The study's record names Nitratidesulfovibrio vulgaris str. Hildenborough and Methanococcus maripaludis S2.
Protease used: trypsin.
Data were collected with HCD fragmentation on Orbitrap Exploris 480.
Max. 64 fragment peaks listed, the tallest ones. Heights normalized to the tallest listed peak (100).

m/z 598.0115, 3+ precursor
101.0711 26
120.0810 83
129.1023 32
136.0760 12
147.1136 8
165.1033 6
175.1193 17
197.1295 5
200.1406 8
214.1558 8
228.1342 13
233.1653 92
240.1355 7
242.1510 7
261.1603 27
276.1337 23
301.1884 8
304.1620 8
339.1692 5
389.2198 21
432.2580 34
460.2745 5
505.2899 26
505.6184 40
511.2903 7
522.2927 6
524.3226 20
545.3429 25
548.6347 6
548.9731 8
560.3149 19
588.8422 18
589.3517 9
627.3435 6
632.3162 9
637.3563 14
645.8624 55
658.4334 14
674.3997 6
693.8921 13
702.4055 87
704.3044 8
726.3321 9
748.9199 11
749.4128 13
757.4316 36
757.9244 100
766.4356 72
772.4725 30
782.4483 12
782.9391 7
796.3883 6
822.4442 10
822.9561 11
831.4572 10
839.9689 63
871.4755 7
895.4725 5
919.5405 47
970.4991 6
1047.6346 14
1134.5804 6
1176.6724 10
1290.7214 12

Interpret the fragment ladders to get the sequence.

The precursor at m/z 598.0115, charge 3+, has a neutral mass of 1791.013 Da.

y series, C-terminal residue first, counted from water plus a proton (19.018):
y1 175.1193: +156.1015 = R
y2 304.1620: +129.0427 = E
y3 432.2580: +128.0960 = K
y4 545.3429: +113.0849 = L/I
y5 658.4334: +113.0905 = L/I
y6 772.4725: +114.0391 = N
y7 919.5405: +147.0680 = F
y8 1047.6346: +128.0941 = K
y9 1176.6724: +129.0378 = E
y10 1290.7214: +114.0490 = N
Delta mass, final y ion to intact peptide (MH+): 501.30 = a gap that this step does not resolve

Here is the b series, read from the N-terminus and starting from a proton (1.007):
b2 261.1603: +260.1530 = a gap that could be F + L/I
b3 389.2198: +128.0595 = Q

Across the two ladders, b 389.2198 to the complement of y 1290.7214: 113.09 = L/I

The steps fix [gap 260.1530]QLNEKFNLLKER, where a mass stands for residues that they leave open. Leu and Ile weigh the same, so both are written L.

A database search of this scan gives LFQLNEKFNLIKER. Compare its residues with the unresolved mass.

LF accounts for the 260.1530 gap (calc. 260.152).
Whole peptide: calculated 1791.004 Da, measured 1791.013.

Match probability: 99%
Marked peaks: Q immonium 101.0711; F immonium 120.0810; y1+ 175.1193; internal LN-CO 200.1406; internal QL-CO 214.1558; internal LN 228.1342; a2+ 233.1653; internal QL 242.1510; b2+ 261.1603; internal FQ 276.1337; y2+ 304.1620; b3+ 389.2198; y3+ 432.2580; y7++ 460.2745; y12+++ 511.2903; y8++ 524.3226; y4+ 545.3429; y13+++ 560.3149; y9++ 588.8422; y10-NH3++ 637.3563; y10++ 645.8624; y5+ 658.4334; y11-NH3++ 693.8921; y11++ 702.4055; y12-H2O++ 757.4316; y12-NH3++ 757.9244; y12++ 766.4356; y6+ 772.4725; y13-NH3++ 831.4572; y13++ 839.9689; y7+ 919.5405; y8+ 1047.6346; y9+ 1176.6724; y10+ 1290.7214